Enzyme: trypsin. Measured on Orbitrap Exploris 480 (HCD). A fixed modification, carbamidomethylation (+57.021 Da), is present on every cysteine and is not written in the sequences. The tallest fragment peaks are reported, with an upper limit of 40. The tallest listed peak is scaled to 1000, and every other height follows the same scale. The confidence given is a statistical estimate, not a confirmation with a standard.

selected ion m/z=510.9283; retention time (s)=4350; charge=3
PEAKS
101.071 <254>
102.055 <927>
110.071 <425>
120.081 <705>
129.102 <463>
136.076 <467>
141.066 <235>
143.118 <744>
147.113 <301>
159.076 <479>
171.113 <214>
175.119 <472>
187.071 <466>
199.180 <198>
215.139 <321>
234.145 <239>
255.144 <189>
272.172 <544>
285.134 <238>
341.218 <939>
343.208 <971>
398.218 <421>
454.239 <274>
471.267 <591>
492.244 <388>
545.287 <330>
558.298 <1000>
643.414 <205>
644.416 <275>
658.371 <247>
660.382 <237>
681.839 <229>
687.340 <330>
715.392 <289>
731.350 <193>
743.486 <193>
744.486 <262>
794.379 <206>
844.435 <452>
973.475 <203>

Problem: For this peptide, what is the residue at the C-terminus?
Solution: Arginine, i.e. R.

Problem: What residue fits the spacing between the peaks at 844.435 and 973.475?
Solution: The observed gap, 129.040, agrees with the residue mass of glutamate (E), 129.043.

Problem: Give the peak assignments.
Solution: 175.119 is y1 +R, 272.172 is y2 +P, 343.208 is y3 +A, 471.267 is y4 +Q, 558.298 is y5 +S, 687.340 is y6 +E, 398.218 is b3 +IFH, 545.287 is b4 +F, 658.371 is b5 +L, 715.392 is b6 +G, 844.435 is b7 +E, 973.475 is b8 +E, 255.144 is y2-NH3, 454.239 is y4-NH3, 143.118 is int LG-CO, 159.076 is int GE-CO, 171.113 is int LG, 187.071 is int GE, 285.134 is int FH, 101.071 is Q immonium, 102.055 is E immonium, 110.071 is H immonium, 120.081 is F immonium

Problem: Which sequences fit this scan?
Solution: IFHFLGEESQAPR
Assignment confidence: 99%

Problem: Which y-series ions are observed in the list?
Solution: y1, y2, y3, y4, y5 and y6.

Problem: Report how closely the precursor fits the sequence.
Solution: The calculated m/z comes out at 510.9282, for an error of +0.3 ppm.

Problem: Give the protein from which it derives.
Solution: Ribosomal RNA small subunit methyltransferase H (rsmH, Q1ME25, Rhizobium johnstonii), residues 158 to 170 (shared; other genes: 1).